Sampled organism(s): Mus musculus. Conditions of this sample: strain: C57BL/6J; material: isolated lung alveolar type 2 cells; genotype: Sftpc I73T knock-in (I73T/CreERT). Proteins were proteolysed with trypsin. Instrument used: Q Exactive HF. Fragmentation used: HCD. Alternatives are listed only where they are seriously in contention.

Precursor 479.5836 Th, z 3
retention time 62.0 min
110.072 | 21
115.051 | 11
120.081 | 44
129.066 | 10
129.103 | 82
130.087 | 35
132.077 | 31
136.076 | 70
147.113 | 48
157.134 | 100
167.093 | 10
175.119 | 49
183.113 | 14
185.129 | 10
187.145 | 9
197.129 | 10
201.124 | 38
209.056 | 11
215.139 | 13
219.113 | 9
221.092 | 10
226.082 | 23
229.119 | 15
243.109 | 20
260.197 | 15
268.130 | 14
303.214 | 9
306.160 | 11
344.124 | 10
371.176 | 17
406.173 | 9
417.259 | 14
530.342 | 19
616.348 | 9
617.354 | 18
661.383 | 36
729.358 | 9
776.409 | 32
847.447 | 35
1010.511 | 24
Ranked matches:
1) AINQYADMLNKR [very strong]
Chemical formula: C61H101N19O19S; Explained intensity: 44%; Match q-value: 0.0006; Neutral mass: 1435.729 Da; Stretches of unproven order: A1-I2, N3-Q4
Annotation: {"136.076": "Imm-Y", "157.134": "a2", "175.119": "y1", "185.129": "b2", "243.109": "NQ internal", "303.214": "y2", "406.173": "NQY internal", "417.259": "y3", "530.342": "y4", "661.383": "y5", "776.409": "y6", "847.447": "y7", "1010.511": "y8"}